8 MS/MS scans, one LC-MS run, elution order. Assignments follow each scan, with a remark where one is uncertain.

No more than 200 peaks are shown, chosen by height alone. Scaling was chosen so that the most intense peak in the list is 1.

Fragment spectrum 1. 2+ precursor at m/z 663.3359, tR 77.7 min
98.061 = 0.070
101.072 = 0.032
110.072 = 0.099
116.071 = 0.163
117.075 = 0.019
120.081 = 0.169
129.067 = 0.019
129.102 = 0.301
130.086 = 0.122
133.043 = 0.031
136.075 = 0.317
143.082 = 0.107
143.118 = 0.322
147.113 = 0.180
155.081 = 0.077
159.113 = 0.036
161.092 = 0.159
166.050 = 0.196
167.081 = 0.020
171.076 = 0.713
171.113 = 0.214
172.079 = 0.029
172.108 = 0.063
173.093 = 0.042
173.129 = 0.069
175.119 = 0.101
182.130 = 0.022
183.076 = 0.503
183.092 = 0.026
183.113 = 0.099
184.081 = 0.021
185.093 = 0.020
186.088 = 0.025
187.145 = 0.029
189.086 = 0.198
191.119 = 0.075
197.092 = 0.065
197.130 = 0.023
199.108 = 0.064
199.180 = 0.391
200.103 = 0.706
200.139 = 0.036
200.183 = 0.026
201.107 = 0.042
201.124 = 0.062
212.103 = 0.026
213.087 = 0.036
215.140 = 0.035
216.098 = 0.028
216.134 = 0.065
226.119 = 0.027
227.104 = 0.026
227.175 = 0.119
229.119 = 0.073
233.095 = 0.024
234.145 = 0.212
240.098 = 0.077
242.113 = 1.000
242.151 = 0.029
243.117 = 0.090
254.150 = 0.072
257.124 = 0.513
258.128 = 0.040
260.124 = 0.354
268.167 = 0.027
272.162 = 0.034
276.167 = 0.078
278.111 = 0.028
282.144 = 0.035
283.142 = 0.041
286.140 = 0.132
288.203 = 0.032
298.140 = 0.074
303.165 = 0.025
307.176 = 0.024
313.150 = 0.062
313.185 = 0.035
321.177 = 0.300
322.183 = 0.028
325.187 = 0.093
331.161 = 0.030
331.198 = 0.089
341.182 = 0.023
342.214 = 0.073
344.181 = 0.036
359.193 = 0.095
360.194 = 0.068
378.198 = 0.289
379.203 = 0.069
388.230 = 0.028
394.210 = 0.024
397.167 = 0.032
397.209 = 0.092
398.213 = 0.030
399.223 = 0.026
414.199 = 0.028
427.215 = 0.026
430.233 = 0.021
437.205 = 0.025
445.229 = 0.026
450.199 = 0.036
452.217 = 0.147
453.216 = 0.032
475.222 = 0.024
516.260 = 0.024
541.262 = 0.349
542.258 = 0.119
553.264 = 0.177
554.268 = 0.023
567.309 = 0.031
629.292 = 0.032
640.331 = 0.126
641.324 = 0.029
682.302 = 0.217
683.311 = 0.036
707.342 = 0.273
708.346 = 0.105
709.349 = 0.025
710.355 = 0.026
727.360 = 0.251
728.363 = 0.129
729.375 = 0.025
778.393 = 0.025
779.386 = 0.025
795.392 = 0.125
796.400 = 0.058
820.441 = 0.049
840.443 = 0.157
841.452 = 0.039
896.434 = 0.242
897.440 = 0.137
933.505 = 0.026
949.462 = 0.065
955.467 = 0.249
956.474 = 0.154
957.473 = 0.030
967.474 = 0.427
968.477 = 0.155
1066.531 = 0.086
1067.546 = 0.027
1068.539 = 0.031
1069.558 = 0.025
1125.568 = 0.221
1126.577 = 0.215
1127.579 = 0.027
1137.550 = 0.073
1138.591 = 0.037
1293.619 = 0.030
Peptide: STAVATIETMSSK
Estimated probability: 0.99
Other possibilities: none
Mods: none; Precursor mass error: +2.1 ppm
Marked peaks: b3-H2O 242.113, b2-H2O 171.076, y9 967.474, b3 260.124, y1-H2O 129.102, y3 321.177, y8 896.434, y6 682.302, y2 234.145, b2 189.086, y1 147.113, y5 553.264, a2 161.092, y9 isotope 968.477, y4 452.217, y8 isotope 897.440, y7 795.392, y1-NH3 130.086, b4 359.193, b3-H2O isotope 243.117, a4 331.198, y10 1066.531, int TAV-H2O 254.150, y9-H2O 949.462, y2-H2O 216.134, y7 isotope 796.400, y6 isotope 683.311, int TIE 344.181, int TAV 272.162, b2-H2O isotope 172.079, int AVA 242.151, y3 isotope 322.183, int TIET 445.229, y3-H2O 303.165, int IETM 475.222, y5 isotope 554.268, b4-H2O 341.182, b5 430.233
Probably co-isolated: AQGIDISVYGSSK, 2+, precursor 662.84. Ions: b2 200.103, b3 257.124, y4 378.198, y5 541.262, y6 640.331, y7 727.360, y8 840.443, y9 955.467

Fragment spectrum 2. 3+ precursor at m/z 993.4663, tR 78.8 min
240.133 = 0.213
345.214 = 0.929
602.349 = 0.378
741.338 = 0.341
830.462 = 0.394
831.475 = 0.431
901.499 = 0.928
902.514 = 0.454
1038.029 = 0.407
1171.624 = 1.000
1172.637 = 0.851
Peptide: AVTSDDEWGPEKEEAYGGGVAVEEKPTK
Estimated probability: 0.60
Other possibilities: something unlisted 0.40
Marked peaks: y12 1171.624, y3 345.214, y8 901.499, y12 isotope 1172.637, y20²⁺ 1038.029, y7 830.462, y5 602.349

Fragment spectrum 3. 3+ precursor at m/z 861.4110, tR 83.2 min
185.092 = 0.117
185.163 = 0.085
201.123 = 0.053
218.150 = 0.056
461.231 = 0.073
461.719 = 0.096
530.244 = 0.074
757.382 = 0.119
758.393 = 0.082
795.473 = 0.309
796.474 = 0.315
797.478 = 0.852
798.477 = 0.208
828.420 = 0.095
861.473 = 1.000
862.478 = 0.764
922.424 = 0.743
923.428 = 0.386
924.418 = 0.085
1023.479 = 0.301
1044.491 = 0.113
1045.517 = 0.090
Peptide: KDVSGGNVAESLEATTTPSNYNEAK
Estimated probability: 0.90
Other possibilities: none
Mods: none; Precursor mass error: -1.2 ppm
Marked peaks: y8 922.424, y8 isotope 923.428, y9 1023.479, b8 757.382, int PS 185.092, b11 1044.491, y8²⁺ 461.719, b9 828.420, y4 461.231, y2 218.150, y2-NH3 201.123

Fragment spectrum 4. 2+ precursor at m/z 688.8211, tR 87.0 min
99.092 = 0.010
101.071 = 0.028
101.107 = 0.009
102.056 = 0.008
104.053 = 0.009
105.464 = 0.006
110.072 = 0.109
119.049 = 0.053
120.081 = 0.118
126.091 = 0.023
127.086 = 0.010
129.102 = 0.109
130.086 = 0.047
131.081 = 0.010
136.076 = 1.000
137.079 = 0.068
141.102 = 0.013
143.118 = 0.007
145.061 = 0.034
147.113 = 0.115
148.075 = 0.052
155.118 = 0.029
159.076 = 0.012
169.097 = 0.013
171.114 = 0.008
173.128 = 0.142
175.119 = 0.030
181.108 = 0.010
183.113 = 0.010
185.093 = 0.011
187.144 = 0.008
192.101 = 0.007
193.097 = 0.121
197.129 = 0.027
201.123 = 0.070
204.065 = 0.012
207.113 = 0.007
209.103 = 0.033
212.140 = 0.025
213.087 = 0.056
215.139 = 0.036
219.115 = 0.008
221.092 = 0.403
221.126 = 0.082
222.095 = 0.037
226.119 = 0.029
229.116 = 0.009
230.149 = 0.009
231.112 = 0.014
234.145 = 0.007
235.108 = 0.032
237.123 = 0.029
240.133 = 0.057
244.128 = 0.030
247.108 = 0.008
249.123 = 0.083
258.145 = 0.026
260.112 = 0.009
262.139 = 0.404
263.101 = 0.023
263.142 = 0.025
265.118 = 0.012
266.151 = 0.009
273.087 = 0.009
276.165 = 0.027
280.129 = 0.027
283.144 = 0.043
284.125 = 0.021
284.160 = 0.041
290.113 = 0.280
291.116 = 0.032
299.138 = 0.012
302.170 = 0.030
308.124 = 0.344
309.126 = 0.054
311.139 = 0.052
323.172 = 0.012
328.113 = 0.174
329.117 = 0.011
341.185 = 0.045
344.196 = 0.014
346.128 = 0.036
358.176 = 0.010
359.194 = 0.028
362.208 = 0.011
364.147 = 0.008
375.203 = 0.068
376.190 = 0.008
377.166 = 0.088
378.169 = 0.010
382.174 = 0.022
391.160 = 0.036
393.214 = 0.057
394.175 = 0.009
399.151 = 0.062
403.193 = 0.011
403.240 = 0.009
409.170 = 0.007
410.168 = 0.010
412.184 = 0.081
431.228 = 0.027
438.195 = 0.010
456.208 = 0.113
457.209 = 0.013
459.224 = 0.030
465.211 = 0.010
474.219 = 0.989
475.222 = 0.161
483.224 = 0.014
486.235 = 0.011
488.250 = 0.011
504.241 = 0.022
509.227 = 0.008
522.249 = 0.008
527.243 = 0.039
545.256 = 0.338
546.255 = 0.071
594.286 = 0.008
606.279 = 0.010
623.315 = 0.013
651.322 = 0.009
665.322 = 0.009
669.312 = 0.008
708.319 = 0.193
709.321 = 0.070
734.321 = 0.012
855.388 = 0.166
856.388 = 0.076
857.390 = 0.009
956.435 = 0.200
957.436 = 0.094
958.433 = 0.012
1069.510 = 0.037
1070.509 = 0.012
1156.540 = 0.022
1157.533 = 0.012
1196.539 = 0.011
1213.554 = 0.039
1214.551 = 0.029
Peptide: YGSLTFYAPDDK
Estimated probability: 0.99
Other possibilities: none
Mods: none; Precursor mass error: -1.4 ppm
Marked peaks: Y immonium 136.076, y4 474.219, y2 262.139, b2 221.092, b3 308.124, y5 545.256, b3-H2O 290.113, y8 956.435, y6 708.319, int PDD 328.113, y7 855.388, y4 isotope 475.222, int SL-CO 173.128, a2 193.097, F immonium 120.081, y1 147.113, y4-H2O 456.208, y1-H2O 129.102, y8 isotope 957.436, y3 377.166, int TF 249.123, int TF-CO 221.126, int TFY 412.184, y7 isotope 856.388, y5 isotope 546.255, y6 isotope 709.321, int SL 201.123, Y immonium isotope 137.079, int APDD 399.151, int GSL-H2O 240.133, int PD 213.087, b3 isotope 309.126, int FY 311.139, y1-NH3 130.086, int FY-CO 283.144, int SLT-H2O 284.160, y5-H2O 527.243, b2 isotope 222.095, y9 1069.510, int LT 215.139, int GS 145.061, int YA 235.108, b3-H2O isotope 291.116, y2-H2O 244.128, int SLT 302.170, int GSLT 359.194, a3 280.129, int LT-H2O 197.129, int GSL 258.145, y2 isotope 263.142, int FYA 382.174, y10 1156.540, b5-H2O 504.241, int APD 284.125, int TF-H2O 231.112, int TFYA 483.224, int LTF-H2O 344.196, y4-H2O isotope 457.209, int AP 169.097, int AP-CO 141.102, y10 isotope 1157.533, y9 isotope 1070.509, y8 2nd isotope 958.433, int LTF 362.208, b4-H2O 403.193, int PDD isotope 329.117, y11-NH3 1196.539, int PD-CO 185.093, int SL-H2O 183.113, y3 isotope 378.169, int TFY-H2O 394.175, K immonium 101.107, y7 2nd isotope 857.390, int LT-CO 187.144, int YA-CO 207.113

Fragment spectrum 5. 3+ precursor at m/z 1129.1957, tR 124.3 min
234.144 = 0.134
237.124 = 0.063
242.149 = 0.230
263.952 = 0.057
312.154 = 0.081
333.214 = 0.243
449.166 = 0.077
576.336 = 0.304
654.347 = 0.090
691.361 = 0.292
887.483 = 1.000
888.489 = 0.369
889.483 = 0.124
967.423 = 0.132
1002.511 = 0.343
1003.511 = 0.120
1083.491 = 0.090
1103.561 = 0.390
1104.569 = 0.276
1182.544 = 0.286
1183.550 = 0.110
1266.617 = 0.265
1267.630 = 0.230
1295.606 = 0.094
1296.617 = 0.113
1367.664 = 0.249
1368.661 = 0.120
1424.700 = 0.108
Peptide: SKPGDQYGSYVLQFADDFTYTDPVDGSVVSK
Estimated probability: 0.90
Other possibilities: none
Mods: none; Precursor mass error: -0.6 ppm
Marked peaks: y9 887.483, y11 1103.561, y9 isotope 888.489, y10 1002.511, y6 576.336, y7 691.361, b11 1182.544, y11 isotope 1104.569, y12 1266.617, y13 1367.664, y3 333.214, int LQ 242.149, y12 isotope 1267.630, y2 234.144, y10 isotope 1003.511, y13 isotope 1368.661, y24-H2O²⁺ 1296.617, b11 isotope 1183.550, int DPV 312.154, int FADD 449.166

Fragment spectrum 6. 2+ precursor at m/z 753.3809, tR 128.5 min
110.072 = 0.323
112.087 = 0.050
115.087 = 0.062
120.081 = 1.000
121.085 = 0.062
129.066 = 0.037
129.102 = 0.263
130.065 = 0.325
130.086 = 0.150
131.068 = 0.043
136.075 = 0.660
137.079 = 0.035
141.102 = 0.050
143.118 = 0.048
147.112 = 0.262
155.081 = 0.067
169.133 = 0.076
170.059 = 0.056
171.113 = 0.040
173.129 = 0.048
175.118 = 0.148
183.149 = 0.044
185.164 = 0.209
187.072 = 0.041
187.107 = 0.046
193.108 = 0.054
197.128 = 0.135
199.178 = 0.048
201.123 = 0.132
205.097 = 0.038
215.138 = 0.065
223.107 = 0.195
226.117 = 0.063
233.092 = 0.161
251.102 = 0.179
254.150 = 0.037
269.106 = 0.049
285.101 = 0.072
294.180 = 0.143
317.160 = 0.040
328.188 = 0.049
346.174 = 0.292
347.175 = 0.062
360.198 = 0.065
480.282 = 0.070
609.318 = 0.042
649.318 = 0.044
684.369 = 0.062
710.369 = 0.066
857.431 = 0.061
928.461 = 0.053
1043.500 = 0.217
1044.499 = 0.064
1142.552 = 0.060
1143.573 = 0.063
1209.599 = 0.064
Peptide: YSLVDAFTESVFK
Estimated probability: 0.99
Other possibilities: none
Mods: none; Precursor mass error: +1.5 ppm
Marked peaks: F immonium 120.081, Y immonium 136.075, b3-H2O 346.174, y1-H2O 129.102, y1 147.112, y9 1043.500, a2 223.107, b2 251.102, b2-H2O 233.092, y1-NH3 130.086, y2 294.180, int SL 201.123, y4 480.282, y6 710.369, y9 isotope 1044.499, b3-H2O isotope 347.175, F immonium isotope 121.085, y7 857.431, y10 1142.552, y8 928.461, int LVD 328.188, int SL-CO 173.129, int SV 187.107, b6 649.318, y5 609.318, int DA 187.072, Y immonium isotope 137.079

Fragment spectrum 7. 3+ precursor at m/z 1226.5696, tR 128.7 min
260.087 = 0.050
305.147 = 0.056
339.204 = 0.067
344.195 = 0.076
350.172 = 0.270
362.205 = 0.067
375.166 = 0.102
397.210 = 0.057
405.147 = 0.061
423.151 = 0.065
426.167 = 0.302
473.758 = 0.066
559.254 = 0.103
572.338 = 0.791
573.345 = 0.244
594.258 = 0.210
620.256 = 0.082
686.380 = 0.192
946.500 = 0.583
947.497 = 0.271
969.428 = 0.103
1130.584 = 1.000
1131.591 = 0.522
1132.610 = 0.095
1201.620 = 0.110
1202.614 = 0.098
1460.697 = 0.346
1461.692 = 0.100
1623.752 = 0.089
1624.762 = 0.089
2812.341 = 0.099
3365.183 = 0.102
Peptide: SVYFDLEDLGNTTGQWDLYGSDAPSPYNPLQSK
Estimated probability: 0.90
Other possibilities: none
Mods: none; Precursor mass error: +0.7 ppm
Marked peaks: y10 1130.584, y5 572.338, y8 946.500, y10 isotope 1131.591, y14 1460.697, int YFD 426.167, y8 isotope 947.497, b3 350.172, y5 isotope 573.345, b5-H2O 594.258, y6 686.380, y11 1201.620, int PSPYN 559.254, b8 969.428, int PYN 375.166, y14 isotope 1461.692, y11 isotope 1202.614, y15 1623.752, y15 isotope 1624.762, y3-H2O 344.195, y3 362.205, int PLQ 339.204, y8²⁺ 473.758, int YGSD 423.151, int GSD 260.087

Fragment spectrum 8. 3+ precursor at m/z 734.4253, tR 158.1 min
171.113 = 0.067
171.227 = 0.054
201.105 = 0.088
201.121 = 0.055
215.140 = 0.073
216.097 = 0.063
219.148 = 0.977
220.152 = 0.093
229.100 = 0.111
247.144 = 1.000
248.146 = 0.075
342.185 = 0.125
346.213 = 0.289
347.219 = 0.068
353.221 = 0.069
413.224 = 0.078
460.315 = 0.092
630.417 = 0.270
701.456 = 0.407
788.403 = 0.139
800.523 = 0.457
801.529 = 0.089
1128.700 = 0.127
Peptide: VFVVDPMLATGGTIVAAVSLLK
Estimated probability: 0.90
Other possibilities: none
Mods: none; Precursor mass error: -0.0 ppm
Marked peaks: b2 247.144, a2 219.148, y8 800.523, y7 701.456, b3 346.213, y6 630.417, b7 788.403, y12 1128.700, int PML 342.185, int PM 229.100, a2 isotope 220.152, y4 460.315, y8 isotope 801.529, int PM-CO 201.105, int PMLA 413.224, b2 isotope 248.146, int TI 215.140, b3 isotope 347.219, int VA 171.113, int TGG 216.097, int SL 201.121

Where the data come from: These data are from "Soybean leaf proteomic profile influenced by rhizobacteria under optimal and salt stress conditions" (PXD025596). Sample from Glycine max. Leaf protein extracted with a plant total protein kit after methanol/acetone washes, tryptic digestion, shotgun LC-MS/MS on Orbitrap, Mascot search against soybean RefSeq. Recorded for this sample: material: leaf; setting: growth chamber, vermiculite; time: 28 days after planting. Digestion: trypsin. MS used: Q Exactive HF.